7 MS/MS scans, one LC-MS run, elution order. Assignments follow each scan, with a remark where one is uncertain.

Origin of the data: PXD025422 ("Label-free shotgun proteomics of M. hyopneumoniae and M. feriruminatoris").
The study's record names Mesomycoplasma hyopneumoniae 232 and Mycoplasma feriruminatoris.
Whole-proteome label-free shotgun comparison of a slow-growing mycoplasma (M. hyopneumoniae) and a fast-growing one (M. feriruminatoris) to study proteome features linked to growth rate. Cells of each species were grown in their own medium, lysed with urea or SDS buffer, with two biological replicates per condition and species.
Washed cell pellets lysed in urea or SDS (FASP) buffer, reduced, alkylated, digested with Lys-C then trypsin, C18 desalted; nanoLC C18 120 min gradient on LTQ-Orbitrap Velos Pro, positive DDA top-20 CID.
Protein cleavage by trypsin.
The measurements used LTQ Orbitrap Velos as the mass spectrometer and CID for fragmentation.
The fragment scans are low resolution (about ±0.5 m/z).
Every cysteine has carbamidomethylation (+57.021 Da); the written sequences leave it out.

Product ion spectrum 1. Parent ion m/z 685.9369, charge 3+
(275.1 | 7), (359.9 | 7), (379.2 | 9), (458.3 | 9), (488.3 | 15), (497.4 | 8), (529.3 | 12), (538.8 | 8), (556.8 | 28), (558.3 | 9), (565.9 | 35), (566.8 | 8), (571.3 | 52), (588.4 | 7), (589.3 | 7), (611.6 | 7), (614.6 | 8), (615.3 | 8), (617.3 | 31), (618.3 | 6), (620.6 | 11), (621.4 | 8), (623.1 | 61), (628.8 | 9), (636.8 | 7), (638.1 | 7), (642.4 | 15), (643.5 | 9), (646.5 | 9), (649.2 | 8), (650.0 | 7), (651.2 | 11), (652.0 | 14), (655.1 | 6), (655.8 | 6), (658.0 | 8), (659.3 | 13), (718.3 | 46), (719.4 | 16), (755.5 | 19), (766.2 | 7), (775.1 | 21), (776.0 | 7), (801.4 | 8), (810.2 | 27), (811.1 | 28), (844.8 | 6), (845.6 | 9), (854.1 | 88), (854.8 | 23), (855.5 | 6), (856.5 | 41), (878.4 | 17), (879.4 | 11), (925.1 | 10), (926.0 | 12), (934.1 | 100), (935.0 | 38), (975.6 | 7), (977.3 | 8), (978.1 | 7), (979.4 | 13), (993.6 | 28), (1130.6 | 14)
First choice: TSCSACSHNATCPWCQK as its M+1 isotope (0.99)
Fragment ions: 275.1 [y2] | 359.9 [y5^2] | 538.8 [b10^2] | 589.3 [b11^2] | 623.1 [y15^3] | 642.4 [y10-H2O^2] | 649.2 [b6-H2O] | 651.2 [y10^2] | 718.3 [y5] | 719.4 [y5 iso1] | 775.1 [y12^2] | 801.4 [y13-H2O^2] | 810.2 [y13^2] | 811.1 [b14^2] | 854.1 [y14^2] | 878.4 [y6] | 879.4 [y6 iso1] | 934.1 [y15^2] | 977.3 [y16^2] | 979.4 [y7]

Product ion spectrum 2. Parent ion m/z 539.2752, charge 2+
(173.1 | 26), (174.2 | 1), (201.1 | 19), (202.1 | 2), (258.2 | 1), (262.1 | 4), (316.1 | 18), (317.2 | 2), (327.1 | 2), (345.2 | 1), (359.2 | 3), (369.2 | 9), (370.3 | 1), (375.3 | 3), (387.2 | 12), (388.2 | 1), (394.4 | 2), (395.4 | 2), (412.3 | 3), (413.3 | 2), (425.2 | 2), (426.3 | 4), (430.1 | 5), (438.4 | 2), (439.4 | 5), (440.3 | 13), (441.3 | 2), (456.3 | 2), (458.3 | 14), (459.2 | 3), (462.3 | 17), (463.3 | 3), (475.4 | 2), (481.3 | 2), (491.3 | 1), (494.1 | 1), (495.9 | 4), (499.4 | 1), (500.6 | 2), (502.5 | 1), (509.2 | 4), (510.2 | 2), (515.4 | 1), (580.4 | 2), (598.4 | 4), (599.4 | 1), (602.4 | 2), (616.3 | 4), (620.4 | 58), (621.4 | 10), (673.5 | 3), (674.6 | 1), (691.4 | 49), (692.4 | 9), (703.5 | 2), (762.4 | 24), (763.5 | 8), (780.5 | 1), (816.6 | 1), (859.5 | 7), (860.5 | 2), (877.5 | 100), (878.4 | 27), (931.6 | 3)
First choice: SLDAASASLDK (0.99)
Fragment ions: 173.1 [a2] | 201.1 [b2] | 262.1 [y2] | 316.1 [b3] | 359.2 [a4] | 369.2 [b4-H2O] | 370.3 [b4-H2O iso1] | 375.3 [y3] | 387.2 [b4] | 388.2 [b4 iso1] | 439.4 [y9^2] | 440.3 [b5-H2O] | 441.3 [b5-H2O iso1] | 458.3 [b5] | 459.2 [b5 iso1] | 462.3 [y4] | 463.3 [y4 iso1] | 495.9 [y10^2] | 598.4 [b7-H2O] | 599.4 [b7-H2O iso1] | 616.3 [b7] | 620.4 [y6] | 621.4 [y6 iso1] | 673.5 [y7-H2O] | 674.6 [y7-H2O iso1] | 691.4 [y7] | 692.4 [y7 iso1] | 762.4 [y8] | 763.5 [y8 iso1] | 859.5 [y9-H2O] | 877.5 [y9] | 878.4 [y9 iso1] | 931.6 [b10]

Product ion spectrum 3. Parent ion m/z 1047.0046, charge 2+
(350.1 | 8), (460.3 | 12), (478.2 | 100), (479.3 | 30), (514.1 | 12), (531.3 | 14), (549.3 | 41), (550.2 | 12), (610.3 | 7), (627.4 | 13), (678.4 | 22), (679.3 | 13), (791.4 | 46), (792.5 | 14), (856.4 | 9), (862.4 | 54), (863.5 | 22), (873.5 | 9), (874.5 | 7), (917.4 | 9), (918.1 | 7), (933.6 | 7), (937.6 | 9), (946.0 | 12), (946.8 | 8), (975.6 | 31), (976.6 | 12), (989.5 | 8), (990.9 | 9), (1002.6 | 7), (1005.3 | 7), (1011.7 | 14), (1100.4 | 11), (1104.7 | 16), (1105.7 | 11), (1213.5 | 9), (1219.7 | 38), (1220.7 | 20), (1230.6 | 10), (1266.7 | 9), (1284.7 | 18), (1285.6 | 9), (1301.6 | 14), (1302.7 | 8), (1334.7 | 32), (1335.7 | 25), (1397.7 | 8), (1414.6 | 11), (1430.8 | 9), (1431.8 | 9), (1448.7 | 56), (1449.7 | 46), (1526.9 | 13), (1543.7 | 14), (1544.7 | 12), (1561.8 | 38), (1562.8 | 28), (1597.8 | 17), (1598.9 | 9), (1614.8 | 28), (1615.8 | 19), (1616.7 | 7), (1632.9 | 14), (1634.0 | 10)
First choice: NSGSNALNDDELALEAPPHK as its M+1 isotope (0.99)
Fragment ions: 460.3 [b5 or y4-H2O] | 478.2 [y4] | 479.3 [y4 iso1] | 514.1 [b6-NH3] | 531.3 [b6 or y5-H2O] | 549.3 [y5] | 550.2 [y5 iso1] | 610.3 [y11^2] | 627.4 [b7-NH3] | 678.4 [y6] | 679.3 [y6 iso1] | 791.4 [y7] | 792.5 [y7 iso1] | 856.4 [b9-NH3] | 862.4 [y8] | 863.5 [y8 iso1] | 873.5 [b9] | 946.0 [y18^2] | 975.6 [y9] | 976.6 [y9 iso1] | 989.5 [y19^2] | 1100.4 [b11-NH3] | 1104.7 [y10] | 1105.7 [y10 iso1] | 1213.5 [b12-NH3] | 1219.7 [y11] | 1220.7 [y11 iso1] | 1230.6 [b12] | 1284.7 [b13-NH3] | 1285.6 [b13-NH3 iso1] | 1301.6 [b13] | 1302.7 [b13 iso1] | 1334.7 [y12] | 1335.7 [y12 iso1] | 1397.7 [b14-NH3] | 1414.6 [b14] | 1430.8 [y13-H2O] | 1431.8 [y13-H2O iso1] | 1448.7 [y13] | 1449.7 [y13 iso1] | 1543.7 [b15] | 1544.7 [b15 iso1] | 1561.8 [y14] | 1562.8 [y14 iso1] | 1597.8 [b16-NH3] | 1598.9 [b16-NH3 iso1] | 1614.8 [b16] | 1615.8 [b16 iso1] | 1632.9 [y15] | 1634.0 [y15 iso1]

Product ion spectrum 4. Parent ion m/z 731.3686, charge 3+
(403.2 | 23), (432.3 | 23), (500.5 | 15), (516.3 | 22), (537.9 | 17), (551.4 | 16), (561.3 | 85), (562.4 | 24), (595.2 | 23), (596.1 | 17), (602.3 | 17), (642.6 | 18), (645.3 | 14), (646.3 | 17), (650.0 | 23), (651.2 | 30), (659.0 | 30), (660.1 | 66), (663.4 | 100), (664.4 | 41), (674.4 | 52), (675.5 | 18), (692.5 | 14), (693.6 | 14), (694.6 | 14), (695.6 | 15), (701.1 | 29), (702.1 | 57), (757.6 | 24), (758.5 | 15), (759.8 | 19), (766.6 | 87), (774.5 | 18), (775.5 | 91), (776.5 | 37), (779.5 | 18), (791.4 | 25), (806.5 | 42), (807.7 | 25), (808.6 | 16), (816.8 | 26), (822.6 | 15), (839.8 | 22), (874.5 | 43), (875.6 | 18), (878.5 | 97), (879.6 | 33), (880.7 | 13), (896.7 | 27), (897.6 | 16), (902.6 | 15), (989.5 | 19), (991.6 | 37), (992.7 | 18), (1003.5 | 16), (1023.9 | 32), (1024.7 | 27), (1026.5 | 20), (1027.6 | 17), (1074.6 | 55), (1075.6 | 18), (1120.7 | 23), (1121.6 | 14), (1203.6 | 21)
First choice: VTHVFNAQEYEVTLEN(deam)GIK (0.95)
Fragment ions: 432.3 [y4] | 561.3 [y5] | 562.4 [y5 iso1] | 595.2 [b10^2] | 660.1 [b11^2] | 674.4 [y6] | 675.5 [y6 iso1] | 759.8 [b13^2] | 775.5 [y7] | 776.5 [y7 iso1] | 816.8 [b14^2] | 874.5 [y8] | 875.6 [y8 iso1] | 878.5 [y15^2] | 1003.5 [y9] | 1023.9 [b18^2] | 1026.5 [b9]

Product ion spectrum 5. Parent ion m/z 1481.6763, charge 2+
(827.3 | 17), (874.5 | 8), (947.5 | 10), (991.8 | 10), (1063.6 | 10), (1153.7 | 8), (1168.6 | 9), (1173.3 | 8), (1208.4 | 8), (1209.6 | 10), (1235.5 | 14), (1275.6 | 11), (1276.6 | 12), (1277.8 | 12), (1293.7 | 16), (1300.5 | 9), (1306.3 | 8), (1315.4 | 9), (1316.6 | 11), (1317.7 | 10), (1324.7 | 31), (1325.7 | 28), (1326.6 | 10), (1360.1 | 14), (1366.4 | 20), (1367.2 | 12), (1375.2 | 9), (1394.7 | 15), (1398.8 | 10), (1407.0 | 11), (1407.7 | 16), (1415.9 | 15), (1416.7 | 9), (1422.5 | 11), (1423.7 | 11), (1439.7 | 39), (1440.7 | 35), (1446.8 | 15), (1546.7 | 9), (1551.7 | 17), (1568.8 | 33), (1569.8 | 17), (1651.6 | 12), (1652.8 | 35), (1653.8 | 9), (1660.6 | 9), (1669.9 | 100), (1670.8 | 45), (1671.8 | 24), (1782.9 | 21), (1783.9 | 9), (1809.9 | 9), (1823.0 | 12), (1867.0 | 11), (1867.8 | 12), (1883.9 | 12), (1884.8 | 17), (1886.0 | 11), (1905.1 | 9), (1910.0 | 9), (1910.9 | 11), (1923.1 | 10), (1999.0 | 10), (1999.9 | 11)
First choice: TIVYNVNCDTITEDDRILSSASCTTN (0.90)
Fragment ions: 827.3 [y8] | 947.5 [b8-NH3] | 1209.6 [y11] | 1275.6 [b11-H2O] | 1276.6 [b11-NH3] | 1277.8 [b11-NH3 iso1] | 1293.7 [b11] | 1324.7 [y12] | 1325.7 [y12 iso1] | 1394.7 [b12] | 1439.7 [y13] | 1440.7 [y13 iso1] | 1568.8 [y14] | 1569.8 [y14 iso1] | 1652.8 [y15-NH3] | 1653.8 [y15-NH3 iso1] | 1669.9 [y15] | 1670.8 [y15 iso1] | 1782.9 [y16] | 1783.9 [y16 iso1] | 1883.9 [y17] | 1910.0 [b16] | 1910.9 [b16 iso1] | 1999.0 [y18] | 1999.9 [y18 iso1]

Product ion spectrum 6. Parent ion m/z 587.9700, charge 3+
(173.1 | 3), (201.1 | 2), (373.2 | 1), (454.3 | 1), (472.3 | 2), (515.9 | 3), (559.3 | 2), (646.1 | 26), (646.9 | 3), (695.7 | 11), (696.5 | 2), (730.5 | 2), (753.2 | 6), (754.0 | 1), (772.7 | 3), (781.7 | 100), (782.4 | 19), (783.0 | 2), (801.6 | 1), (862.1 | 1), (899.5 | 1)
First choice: SLGDVFINDAFGTLHR (0.90)
Fragment ions: 173.1 [a2] | 201.1 [b2] | 373.2 [b4] | 472.3 [b5] | 515.9 [y9^2] | 559.3 [y15^3] | 646.1 [y11^2] | 695.7 [y12^2] | 730.5 [y6] | 753.2 [y13^2] | 781.7 [y14^2]

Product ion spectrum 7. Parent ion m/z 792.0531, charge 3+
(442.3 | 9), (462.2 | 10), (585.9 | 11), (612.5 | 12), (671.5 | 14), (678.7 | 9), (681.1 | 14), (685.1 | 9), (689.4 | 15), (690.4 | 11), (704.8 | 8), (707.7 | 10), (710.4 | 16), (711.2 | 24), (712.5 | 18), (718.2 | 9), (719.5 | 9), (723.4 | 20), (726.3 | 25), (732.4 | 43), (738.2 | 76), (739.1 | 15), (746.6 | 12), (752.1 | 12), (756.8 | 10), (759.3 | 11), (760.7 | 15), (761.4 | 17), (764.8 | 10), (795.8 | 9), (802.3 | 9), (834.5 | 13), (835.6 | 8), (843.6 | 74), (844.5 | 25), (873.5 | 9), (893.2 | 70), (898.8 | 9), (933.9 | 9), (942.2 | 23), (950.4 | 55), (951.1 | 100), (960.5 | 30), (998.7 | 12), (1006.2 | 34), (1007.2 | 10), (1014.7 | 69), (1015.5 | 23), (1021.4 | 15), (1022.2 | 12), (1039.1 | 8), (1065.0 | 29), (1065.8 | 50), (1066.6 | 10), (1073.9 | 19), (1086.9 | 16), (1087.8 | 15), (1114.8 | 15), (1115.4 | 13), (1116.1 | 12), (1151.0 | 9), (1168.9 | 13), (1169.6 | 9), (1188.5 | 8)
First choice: none found